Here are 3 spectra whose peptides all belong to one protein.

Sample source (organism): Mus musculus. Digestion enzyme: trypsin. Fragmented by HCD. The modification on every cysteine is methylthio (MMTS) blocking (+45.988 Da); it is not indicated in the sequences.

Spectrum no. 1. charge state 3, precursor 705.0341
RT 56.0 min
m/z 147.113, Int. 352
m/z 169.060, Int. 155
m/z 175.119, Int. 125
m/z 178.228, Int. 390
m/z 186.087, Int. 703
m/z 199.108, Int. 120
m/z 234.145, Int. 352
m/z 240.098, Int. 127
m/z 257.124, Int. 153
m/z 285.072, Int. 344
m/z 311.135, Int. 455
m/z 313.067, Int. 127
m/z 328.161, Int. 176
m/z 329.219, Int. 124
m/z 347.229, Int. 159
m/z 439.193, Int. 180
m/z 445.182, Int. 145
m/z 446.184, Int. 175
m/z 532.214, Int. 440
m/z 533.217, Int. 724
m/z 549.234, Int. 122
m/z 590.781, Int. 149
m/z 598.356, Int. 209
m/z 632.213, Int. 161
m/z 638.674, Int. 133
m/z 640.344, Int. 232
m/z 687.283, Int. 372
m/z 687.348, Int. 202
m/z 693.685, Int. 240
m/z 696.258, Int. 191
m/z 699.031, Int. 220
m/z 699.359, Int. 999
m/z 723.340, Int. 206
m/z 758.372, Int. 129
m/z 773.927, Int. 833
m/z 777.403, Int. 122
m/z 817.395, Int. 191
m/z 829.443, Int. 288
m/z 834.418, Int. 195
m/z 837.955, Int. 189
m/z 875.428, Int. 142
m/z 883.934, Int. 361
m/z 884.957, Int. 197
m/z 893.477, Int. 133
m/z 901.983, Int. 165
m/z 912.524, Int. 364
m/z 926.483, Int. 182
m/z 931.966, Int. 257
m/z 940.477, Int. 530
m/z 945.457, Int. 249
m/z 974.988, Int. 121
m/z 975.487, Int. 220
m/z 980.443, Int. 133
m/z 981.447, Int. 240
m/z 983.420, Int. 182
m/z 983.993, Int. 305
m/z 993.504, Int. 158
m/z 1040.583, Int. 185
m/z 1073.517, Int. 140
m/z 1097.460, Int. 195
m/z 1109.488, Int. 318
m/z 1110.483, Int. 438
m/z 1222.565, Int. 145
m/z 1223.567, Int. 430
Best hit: (pyro)-QAQQQHLQQQGTRPPGLSK (99%)
Annotated peaks:
147.113 → y1+
234.145 → y2+
347.229 → y3+
598.356 → y6+
912.524 → y9+
1040.583 → y10+
773.927 → y14++
837.955 → y15++
901.983 → y16++
311.135 → b3+
439.193 → b4+
817.395 → b7+
945.457 → b8+
1073.517 → b9+
758.372 → b13++
883.934 → b16++
940.477 → b17++
983.993 → b18++
329.219 → y3-H2O+
640.344 → y12-NH3++
829.443 → y15-NH3++
893.477 → y16-NH3++
687.283 → b6-NH3+
875.428 → b16-NH3++
931.966 → b17-NH3++
974.988 → b18-H2O++
975.487 → b18-NH3++
699.031 → p-H2O+++
699.359 → p-NH3+++
186.087 → int(QG)
257.124 → int(QQ)
328.161 → int(AQQ)

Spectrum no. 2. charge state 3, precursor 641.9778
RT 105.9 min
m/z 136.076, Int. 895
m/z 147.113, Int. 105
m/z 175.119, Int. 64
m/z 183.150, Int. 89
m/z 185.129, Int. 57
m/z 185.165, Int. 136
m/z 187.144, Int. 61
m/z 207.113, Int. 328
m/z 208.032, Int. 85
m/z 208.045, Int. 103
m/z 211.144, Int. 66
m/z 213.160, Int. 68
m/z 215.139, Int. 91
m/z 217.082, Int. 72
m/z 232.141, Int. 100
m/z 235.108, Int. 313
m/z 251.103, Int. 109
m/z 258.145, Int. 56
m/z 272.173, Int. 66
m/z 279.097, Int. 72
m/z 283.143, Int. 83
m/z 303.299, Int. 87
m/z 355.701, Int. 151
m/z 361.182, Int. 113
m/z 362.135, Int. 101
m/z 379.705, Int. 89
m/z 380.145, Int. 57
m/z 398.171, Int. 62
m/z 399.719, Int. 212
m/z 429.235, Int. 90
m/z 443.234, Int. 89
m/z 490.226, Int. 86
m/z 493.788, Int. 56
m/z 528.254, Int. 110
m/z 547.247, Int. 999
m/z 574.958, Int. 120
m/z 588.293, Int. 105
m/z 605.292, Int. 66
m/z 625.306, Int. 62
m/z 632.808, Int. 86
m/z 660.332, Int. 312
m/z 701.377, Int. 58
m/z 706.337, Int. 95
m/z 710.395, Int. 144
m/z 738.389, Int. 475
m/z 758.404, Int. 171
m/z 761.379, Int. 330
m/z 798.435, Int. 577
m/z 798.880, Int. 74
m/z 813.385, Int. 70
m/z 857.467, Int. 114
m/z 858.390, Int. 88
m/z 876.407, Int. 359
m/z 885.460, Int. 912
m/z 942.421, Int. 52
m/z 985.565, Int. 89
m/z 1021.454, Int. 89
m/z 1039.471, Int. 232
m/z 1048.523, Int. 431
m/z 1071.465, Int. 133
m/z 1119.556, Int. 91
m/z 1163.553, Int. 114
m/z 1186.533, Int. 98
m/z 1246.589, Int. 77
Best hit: AANRDPLFYDTLGEEGR (99%)
Annotated peaks:
175.119 → y1+
232.141 → y2+
361.182 → y3+
490.226 → y4+
547.247 → y5+
660.332 → y6+
761.379 → y7+
876.407 → y8+
1039.471 → y9+
1186.533 → y10+
528.254 → b5+
625.306 → b6+
738.389 → b7+
885.460 → b8+
443.234 → b8++
1048.523 → b9+
1163.553 → b10+
632.808 → b11++
858.390 → y8-H2O+
1021.454 → y9-H2O+
1246.589 → b11-H2O+
710.395 → a7+
857.467 → a8+
183.150 → int(PL-CO)
187.144 → int(TL-CO)
211.144 → int(PL)
215.139 → int(TL)
217.082 → int(DT)
251.103 → int(YD-CO)
279.097 → int(YD)
362.135 → int(YDT-H2O)
380.145 → int(YDT)
136.076 → imm. Y

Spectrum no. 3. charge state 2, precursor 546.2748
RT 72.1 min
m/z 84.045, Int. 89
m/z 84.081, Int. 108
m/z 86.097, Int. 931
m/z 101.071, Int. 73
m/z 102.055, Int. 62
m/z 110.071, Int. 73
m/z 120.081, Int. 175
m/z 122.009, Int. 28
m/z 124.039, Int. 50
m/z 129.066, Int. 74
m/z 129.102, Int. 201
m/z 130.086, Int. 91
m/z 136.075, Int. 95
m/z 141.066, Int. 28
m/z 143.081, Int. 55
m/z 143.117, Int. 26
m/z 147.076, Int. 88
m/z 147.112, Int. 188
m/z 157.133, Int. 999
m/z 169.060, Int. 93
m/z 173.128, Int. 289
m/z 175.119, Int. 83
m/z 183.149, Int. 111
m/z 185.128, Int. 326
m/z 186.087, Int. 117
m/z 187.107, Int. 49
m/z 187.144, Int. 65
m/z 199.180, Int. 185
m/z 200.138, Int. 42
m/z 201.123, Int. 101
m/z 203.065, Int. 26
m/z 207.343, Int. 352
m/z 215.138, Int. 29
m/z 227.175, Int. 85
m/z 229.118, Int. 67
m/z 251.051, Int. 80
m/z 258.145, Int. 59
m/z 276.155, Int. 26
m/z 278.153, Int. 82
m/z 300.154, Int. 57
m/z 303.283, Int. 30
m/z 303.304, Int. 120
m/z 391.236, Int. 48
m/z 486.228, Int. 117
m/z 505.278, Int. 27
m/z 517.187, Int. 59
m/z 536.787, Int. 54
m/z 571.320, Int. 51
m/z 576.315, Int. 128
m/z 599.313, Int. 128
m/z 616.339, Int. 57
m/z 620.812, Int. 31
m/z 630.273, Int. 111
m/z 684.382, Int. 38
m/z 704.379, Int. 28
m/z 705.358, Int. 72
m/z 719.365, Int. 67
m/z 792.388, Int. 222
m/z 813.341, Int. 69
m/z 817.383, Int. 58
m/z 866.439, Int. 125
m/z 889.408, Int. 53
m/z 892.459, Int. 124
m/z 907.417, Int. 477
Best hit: ALDSEANIMK (99%)
Annotated peaks:
147.112 → y1+
278.153 → y2+
391.236 → y3+
505.278 → y4+
576.315 → y5+
705.358 → y6+
792.388 → y7+
907.417 → y8+
185.128 → b2+
300.154 → b3+
129.102 → y1-H2O+
130.086 → y1-NH3+
889.408 → y8-H2O+
157.133 → a2+
186.087 → int(AN)
201.123 → int(LD-CO)
203.065 → int(DS)
229.118 → int(LD)
84.045 → imm. E-H2O
84.081 → imm. K-NH3
86.097 → imm. L/I
102.055 → imm. E

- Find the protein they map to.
  MAX gene-associated protein (Mga, A2AWL7).